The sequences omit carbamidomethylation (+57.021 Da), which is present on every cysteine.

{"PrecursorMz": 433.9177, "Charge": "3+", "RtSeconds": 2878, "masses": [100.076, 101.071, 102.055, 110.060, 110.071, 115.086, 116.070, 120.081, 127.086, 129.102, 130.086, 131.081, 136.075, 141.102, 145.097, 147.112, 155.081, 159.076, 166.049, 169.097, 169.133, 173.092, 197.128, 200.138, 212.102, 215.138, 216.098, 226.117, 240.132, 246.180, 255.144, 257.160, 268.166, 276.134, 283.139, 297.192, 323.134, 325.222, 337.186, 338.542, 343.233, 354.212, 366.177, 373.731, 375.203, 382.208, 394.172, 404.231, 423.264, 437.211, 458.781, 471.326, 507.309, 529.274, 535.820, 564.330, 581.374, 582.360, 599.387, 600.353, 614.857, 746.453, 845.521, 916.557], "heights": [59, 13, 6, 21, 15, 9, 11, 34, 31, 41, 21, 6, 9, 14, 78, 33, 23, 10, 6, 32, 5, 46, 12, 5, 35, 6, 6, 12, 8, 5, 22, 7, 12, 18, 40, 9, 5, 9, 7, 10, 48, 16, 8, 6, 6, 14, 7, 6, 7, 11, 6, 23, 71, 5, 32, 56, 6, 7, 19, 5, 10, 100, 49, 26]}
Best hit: ATGGPAVFQKPVK
Probability: 0.99
Mods: none | Chemical formula: C60H98N16O16 | Calculated monoisotopic mass: 1298.7347 Da | Error: -2.6 ppm | Protein match: Serine/threonine-protein kinase BRSK2 (BRSK2, Q8IWQ3) | Precursor neutral mass: 1298.731 Da | Stretches of unproven order: none
Ions assigned:
mz,ion
101.071,Q immonium
120.081,F immonium
129.102,y(1)-H2O
130.086,y(1)-NH3
131.081,internal TG-CO
141.102,internal PA-CO
145.097,a(2)
147.112,y(1)
155.081,b(2)-H2O
159.076,internal TG
169.097,internal PA
169.133,internal PV-CO
173.092,b(2)
197.128,internal PV
212.102,b(3)-H2O
216.098,internal TGG
226.117,internal GPA
246.180,y(2)
257.160,internal QK
268.166,internal PAV
276.134,internal FQ
283.139,internal GGPA
325.222,y(3)-H2O
343.233,y(3)
354.212,internal QKP
366.177,b(5)-H2O
373.731,y(6)++
375.203,internal VFQ
404.231,internal FQK
423.264,y(7)++
437.211,b(6)-H2O
458.781,y(8)++
471.326,y(4)
507.309,y(9)++
535.820,y(10)++
564.330,y(11)++
582.360,y(5)-NH3
599.387,y(5)
614.857,y(12)++
746.453,y(6)
845.521,y(7)
916.557,y(8)

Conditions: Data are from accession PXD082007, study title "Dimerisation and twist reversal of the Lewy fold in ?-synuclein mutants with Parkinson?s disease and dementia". The sample derives from Homo sapiens. Sample conditions: material: brain; extract: sarkosyl-insoluble fraction; method: label-free LC-MS/MS, Q Exactive Plus. Digest: trypsin. The experiment used HCD for fragmentation.